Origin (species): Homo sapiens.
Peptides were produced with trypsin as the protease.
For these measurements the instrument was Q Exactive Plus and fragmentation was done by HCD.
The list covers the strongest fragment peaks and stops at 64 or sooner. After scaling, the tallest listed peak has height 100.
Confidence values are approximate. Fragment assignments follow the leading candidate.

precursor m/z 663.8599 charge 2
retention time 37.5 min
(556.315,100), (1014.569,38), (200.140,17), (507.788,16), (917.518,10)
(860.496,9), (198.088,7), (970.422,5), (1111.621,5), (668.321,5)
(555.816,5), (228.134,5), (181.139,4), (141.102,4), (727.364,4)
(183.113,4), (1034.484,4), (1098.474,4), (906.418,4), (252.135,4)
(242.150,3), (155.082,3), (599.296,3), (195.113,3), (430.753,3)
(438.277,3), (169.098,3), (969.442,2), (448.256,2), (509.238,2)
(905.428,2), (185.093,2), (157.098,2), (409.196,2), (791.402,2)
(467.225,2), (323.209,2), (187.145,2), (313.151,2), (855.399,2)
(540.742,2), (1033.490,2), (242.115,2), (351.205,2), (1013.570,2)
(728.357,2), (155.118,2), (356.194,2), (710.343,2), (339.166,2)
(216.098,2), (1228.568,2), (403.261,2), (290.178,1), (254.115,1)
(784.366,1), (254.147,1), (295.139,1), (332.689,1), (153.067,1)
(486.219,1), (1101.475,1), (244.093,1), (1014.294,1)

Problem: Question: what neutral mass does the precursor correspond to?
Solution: Neutral mass: 1325.705 Da; formula: (m/z − 1.00728) × 2.

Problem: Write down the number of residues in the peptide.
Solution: A total of 14 residues.

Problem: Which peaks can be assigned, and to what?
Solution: y1 181.139 | y4 438.277 | y8 860.496 | y8++ 430.753 | y9 917.518 | y10 1014.569 | y10++ 507.788 | y11 1111.621 | y11++ 556.315 | b3 216.098 | b4 313.151 | b6 467.225 | b12 1033.490 | b3-H2O 198.088 | b4-H2O 295.139 | internal AP-CO 141.102 | internal PG 155.082 | internal AP 169.098 | internal PP 195.113 | internal PPG 252.135 | internal PGPV 351.205 | internal PPGPV 448.256

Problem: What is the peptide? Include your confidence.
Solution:
* GSAPPGPVPEGSIR[Label:13C(6)] [firm, 99%]

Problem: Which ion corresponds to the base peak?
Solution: Ion y11++ is the peak at m/z 556.315: the last 11 residues (PPGPVPEGSIR), charge 2+.

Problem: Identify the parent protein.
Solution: Glutathione S-transferase omega-1 (GSTO1, P78417), residues 12 to 25.

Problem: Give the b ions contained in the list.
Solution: b3, b4, b6 and b12.